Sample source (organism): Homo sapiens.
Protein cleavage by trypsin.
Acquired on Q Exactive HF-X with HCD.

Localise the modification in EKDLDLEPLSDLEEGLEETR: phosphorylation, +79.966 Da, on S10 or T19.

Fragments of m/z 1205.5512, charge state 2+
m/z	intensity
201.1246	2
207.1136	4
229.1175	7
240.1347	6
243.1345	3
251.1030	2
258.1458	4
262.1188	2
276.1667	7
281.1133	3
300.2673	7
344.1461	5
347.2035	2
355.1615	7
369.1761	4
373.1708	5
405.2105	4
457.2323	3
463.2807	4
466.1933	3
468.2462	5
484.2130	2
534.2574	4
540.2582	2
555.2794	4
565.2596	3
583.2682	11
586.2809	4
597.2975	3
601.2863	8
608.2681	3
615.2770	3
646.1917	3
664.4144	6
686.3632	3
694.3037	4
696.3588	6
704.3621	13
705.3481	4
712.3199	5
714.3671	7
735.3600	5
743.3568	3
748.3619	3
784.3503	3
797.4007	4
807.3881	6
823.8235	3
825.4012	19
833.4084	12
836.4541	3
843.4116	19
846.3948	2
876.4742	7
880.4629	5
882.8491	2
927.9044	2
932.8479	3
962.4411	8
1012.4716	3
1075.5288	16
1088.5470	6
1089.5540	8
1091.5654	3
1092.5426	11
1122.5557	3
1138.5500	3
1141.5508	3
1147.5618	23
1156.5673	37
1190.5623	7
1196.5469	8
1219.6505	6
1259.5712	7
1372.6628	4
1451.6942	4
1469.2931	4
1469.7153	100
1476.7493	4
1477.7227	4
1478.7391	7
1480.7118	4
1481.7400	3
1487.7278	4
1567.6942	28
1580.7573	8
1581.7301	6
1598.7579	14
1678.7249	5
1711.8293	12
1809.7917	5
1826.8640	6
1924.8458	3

The site is S10, that is, EKDLDLEPLS[+79.9663]DLEEGLEETR. y6 at 704.3621, y8 at 962.4411 and y9 at 1075.5288: consistent with S10, not with T19.

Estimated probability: 0.99
Identified fragments: 276.1667 [y2], 405.2105 [y3], 534.2574 [y4], 704.3621 [y6], 833.4084 [y7], 962.4411 [y8], 1075.5288 [y9], 1190.5623 [y10], 1567.6942 [y13], 784.3503 [y13^2], 1809.7917 [y15], 1924.8458 [y16], 258.1458 [b2], 373.1708 [b3], 601.2863 [b5], 714.3671 [b6], 843.4116 [b7], 1259.5712 [y11-H3PO4], 1372.6628 [y12-H3PO4], 1469.7153 [y13-H3PO4], 735.3600 [y13-H3PO4^2], 1598.7579 [y14-H3PO4], 1678.7249 [y14-H2O], 1711.8293 [y15-H3PO4], 1826.8640 [y16-H3PO4], 240.1347 [b2-H2O], 355.1615 [b3-H2O], 468.2462 [b4-H2O], 583.2682 [b5-H2O], 696.3588 [b6-H2O], 825.4012 [b7-H2O], 1122.5557 [b10-H3PO4], 1156.5673 [prec-H3PO4^2], 1196.5469 [prec-H2O^2], 201.1246 [internal-DL-CO], 229.1175 [internal-DL], 243.1345 [internal-LE], 344.1461 [internal-DLD], 457.2323 [internal-DLDL]